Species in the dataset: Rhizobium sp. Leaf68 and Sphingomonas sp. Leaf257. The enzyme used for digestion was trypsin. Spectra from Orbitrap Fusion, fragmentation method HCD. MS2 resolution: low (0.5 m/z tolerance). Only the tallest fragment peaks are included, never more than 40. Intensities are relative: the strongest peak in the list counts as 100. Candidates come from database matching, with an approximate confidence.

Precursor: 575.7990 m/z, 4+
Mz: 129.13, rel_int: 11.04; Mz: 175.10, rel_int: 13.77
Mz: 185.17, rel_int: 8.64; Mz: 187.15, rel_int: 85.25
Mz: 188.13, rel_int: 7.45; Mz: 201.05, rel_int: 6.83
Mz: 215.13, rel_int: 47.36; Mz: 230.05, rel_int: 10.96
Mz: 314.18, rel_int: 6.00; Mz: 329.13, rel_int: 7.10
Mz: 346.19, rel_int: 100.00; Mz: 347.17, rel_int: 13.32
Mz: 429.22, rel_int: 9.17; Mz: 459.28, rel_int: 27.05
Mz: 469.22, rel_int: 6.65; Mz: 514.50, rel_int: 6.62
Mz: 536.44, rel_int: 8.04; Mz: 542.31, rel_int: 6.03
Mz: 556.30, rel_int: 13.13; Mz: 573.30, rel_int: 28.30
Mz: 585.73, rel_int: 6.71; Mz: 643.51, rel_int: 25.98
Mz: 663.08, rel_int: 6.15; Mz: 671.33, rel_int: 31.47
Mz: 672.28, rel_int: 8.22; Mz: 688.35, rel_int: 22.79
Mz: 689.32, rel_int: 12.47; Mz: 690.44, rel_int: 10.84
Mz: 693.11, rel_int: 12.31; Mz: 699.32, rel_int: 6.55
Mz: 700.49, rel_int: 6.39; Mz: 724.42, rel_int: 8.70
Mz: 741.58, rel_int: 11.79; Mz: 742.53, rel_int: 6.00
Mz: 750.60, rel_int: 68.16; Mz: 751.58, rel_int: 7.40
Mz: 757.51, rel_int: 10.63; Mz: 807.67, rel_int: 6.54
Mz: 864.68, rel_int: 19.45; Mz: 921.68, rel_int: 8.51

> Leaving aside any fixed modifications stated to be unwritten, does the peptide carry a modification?
No modifications to list.

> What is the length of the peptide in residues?
It has 21 residues.

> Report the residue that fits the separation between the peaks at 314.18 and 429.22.
Observed 115.04, residue mass 115.03, matched to aspartate (D).

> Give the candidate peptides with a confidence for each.
TLVDLKDGKGEIDDIDNLGNR
Reliability: confident, 99%

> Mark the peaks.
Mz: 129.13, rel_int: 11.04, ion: none; Mz: 175.10, rel_int: 13.77, ion: y1
Mz: 185.17, rel_int: 8.64, ion: none; Mz: 187.15, rel_int: 85.25, ion: a2
Mz: 188.13, rel_int: 7.45, ion: none; Mz: 201.05, rel_int: 6.83, ion: none
Mz: 215.13, rel_int: 47.36, ion: b2; Mz: 230.05, rel_int: 10.96, ion: y4^2
Mz: 314.18, rel_int: 6.00, ion: b3; Mz: 329.13, rel_int: 7.10, ion: y3-NH3
Mz: 346.19, rel_int: 100.00, ion: y3; Mz: 347.17, rel_int: 13.32, ion: none
Mz: 429.22, rel_int: 9.17, ion: b4; Mz: 459.28, rel_int: 27.05, ion: y4
Mz: 469.22, rel_int: 6.65, ion: none; Mz: 514.50, rel_int: 6.62, ion: b10^2
Mz: 536.44, rel_int: 8.04, ion: none; Mz: 542.31, rel_int: 6.03, ion: b5
Mz: 556.30, rel_int: 13.13, ion: y5-NH3; Mz: 573.30, rel_int: 28.30, ion: y5
Mz: 585.73, rel_int: 6.71, ion: none; Mz: 643.51, rel_int: 25.98, ion: none
Mz: 663.08, rel_int: 6.15, ion: y18^3; Mz: 671.33, rel_int: 31.47, ion: b19^3 or y6-NH3
Mz: 672.28, rel_int: 8.22, ion: none; Mz: 688.35, rel_int: 22.79, ion: y6
Mz: 689.32, rel_int: 12.47, ion: y6 isotope; Mz: 690.44, rel_int: 10.84, ion: none
Mz: 693.11, rel_int: 12.31, ion: b13^2; Mz: 699.32, rel_int: 6.55, ion: none
Mz: 700.49, rel_int: 6.39, ion: none; Mz: 724.42, rel_int: 8.70, ion: none
Mz: 741.58, rel_int: 11.79, ion: b14-H2O^2; Mz: 742.53, rel_int: 6.00, ion: none
Mz: 750.60, rel_int: 68.16, ion: b14^2; Mz: 751.58, rel_int: 7.40, ion: none
Mz: 757.51, rel_int: 10.63, ion: none; Mz: 807.67, rel_int: 6.54, ion: none
Mz: 864.68, rel_int: 19.45, ion: b16^2; Mz: 921.68, rel_int: 8.51, ion: b17^2